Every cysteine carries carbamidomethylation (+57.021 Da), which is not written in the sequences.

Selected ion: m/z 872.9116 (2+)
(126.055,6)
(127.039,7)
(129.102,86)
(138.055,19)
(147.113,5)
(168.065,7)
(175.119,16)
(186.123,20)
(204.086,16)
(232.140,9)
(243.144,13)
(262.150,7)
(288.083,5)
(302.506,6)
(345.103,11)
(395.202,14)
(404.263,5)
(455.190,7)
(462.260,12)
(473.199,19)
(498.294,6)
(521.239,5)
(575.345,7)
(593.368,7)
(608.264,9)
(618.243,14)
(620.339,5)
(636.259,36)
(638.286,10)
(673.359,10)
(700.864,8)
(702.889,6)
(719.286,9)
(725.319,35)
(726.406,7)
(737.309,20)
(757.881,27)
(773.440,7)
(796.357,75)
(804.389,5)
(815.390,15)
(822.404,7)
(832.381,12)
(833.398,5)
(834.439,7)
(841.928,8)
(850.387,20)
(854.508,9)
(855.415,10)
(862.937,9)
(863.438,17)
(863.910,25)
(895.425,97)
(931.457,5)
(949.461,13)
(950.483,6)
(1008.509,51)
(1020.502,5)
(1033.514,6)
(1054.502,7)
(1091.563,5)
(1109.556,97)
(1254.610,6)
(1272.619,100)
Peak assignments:
* 175.119 = y(1) +R
* 232.140 = y(2) +G
* 395.202 = y(3) +Y
* 638.286 = y(5) +NE
* 725.319 = y(6) +S
* 796.357 = y(7) +A
* 895.425 = y(8) +V
* 1008.509 = y(9) +I
* 1109.556 = y(10) +T
* 1272.619 = y(11) +Y
* 700.864 = y(12) 2+ +K
* 757.881 = y(14) 2+ +GG
* 815.390 = y(15) 2+ +D
* 288.083 = b(3) +DDG
* 345.103 = b(4) +G
* 473.199 = b(5) +K
* 636.259 = b(6) +Y
* 737.309 = b(7) +T
* 850.387 = b(8) +I
* 949.461 = b(9) +V
* 1020.502 = b(10) +A
* 1254.610 = y(11)-H2O
* 455.190 = b(5)-H2O
* 832.381 = b(8)-H2O
* 931.457 = b(9)-H2O
* 608.264 = a(6)
* 863.910 = precursor-H2O 2+
* 186.123 = internal GK
* 243.144 = internal GGK
Peptide: DDGGKYTIVASNEYGR 99%
Modifications: none
Calculated mass: 1743.8064 Da
Matched intensity: 69%
Bond coverage: 14 of 15
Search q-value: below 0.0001
Neutral mass: 1743.809 Da

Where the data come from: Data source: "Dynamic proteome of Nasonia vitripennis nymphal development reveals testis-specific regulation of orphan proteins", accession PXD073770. Taxonomy: Nasonia vitripennis. The enzyme used for digestion was trypsin. The instrument was Q Exactive HF.